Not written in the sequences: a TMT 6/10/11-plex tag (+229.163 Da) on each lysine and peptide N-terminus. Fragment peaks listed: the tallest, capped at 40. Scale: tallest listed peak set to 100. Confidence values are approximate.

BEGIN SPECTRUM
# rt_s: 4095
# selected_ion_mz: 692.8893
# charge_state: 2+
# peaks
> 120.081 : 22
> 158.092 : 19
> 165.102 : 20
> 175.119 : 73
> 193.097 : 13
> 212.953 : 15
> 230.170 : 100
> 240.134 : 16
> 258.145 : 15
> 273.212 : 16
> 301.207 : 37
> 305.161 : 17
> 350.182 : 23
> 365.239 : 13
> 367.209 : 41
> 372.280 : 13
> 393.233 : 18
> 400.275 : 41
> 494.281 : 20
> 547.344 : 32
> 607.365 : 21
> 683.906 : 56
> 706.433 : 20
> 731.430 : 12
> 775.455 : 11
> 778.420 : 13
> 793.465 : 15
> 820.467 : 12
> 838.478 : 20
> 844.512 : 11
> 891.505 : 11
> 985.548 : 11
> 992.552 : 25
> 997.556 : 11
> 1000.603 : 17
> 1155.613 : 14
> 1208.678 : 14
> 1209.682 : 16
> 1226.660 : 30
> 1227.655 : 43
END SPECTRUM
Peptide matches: {"YTLVSFGAAAR": "99%"}
PTMs: only the fixed ones; Chemical formula: C61[13C]4H102N15[15N]O17; Calculated mass: 1383.7713 Da; Explained intensity: 41%; Neutral mass: 1383.764 Da; Residues the ladder does not order: F6-G7
Labelled peaks:
175.119	y1
778.420	y8
891.505	y9
992.552	y10
393.233	b1
494.281	b2
607.365	b3
706.433	b4
793.465	b5
997.556	b7
158.092	y1-17
775.455	b5-18
365.239	a1
120.081	immonium F
230.170	whole tag

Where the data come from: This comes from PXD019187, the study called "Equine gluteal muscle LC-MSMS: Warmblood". The sample was taken from Equus caballus. Enzymatic digestion was performed using trypsin. Instrument for these spectra: Q Exactive HF.